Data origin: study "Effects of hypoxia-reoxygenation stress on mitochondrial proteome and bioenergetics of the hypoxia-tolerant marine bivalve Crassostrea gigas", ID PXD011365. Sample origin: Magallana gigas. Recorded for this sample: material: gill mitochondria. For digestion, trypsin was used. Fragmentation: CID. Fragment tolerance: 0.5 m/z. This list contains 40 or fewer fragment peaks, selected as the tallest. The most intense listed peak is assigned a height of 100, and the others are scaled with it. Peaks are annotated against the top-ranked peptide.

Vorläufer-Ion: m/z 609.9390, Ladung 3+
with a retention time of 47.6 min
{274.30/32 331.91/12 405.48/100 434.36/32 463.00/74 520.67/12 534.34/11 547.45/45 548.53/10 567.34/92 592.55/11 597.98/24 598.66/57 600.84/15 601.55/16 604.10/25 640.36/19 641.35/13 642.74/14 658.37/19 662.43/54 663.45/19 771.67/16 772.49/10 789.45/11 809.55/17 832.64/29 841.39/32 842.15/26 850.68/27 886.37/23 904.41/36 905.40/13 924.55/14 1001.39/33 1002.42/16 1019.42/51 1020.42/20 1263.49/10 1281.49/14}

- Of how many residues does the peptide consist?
  14 residues in total.

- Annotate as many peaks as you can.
  405.48 [y6++], 567.34 [y13+++], 463.00 [y7++], 662.43 [y5+], 1019.42 [b8+], 547.45 [y4+], 904.41 [b7+], 274.30 [y4++], 434.36 [y3+], 841.39 [b13++], 832.64 [b13-H2O++], 604.10 [p-H2O+++], 886.37 [b7-H2O+], 1020.42 [b8+ 13C], 658.37 [b5+], 640.36 [b5-H2O+], 663.45 [y5+ 13C], 809.55 [y6+], 1281.49 [b10+], 924.55 [y7+], 642.74 [y10++], 905.40 [b7+ 13C], 331.91 [y5++], 520.67 [y8++], 789.45 [b6+], 548.53 [y4+ 13C]

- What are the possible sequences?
  EREENMDDFDLMRK, high